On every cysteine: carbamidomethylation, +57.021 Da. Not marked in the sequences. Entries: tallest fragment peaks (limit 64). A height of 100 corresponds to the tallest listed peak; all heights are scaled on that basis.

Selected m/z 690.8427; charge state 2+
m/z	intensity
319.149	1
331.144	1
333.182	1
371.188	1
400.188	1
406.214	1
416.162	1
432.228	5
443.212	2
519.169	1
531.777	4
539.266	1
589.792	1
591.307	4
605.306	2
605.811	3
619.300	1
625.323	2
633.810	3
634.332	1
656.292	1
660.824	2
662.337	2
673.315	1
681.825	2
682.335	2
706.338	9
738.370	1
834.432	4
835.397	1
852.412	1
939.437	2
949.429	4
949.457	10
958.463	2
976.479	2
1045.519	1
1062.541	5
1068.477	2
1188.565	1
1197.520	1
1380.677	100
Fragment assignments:
* 591.307 = y5
* 706.338 = y6 +D
* 834.432 = y7 +K
* 949.457 = y8 +D
* 1062.541 = y9 +L
* 531.777 = y9++
* 605.306 = y10++ +F
* 633.810 = y11++ +G
* 662.337 = y12++ +G
* 432.228 = b5
* 976.479 = b10
* 539.266 = b11++ +T
* 1045.519 = y9-NH3
* 958.463 = b10-H2O
* 1188.565 = b12-H2O
* 681.825 = prec-H2O++
* 682.335 = prec-NH3++
* 1380.677 = prec
* 605.811 = y10++ M+1
Best match: GGGFLDKDSVTER [99%]
Molecular formula: C58H93N17O22; Calculated mass: 1379.6681 Da; Intensity explained: 83%; Backbone bonds with an ion: 10 of 12; Order taken from the database: S9-V10, E12-R13

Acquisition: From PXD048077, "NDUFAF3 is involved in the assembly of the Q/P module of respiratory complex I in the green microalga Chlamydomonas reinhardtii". Organism of origin: Chlamydomonas reinhardtii. Sample conditions: material: purified mitochondria; extract: immunoprecipitation eluate. Digestion: trypsin. Run on Q Exactive.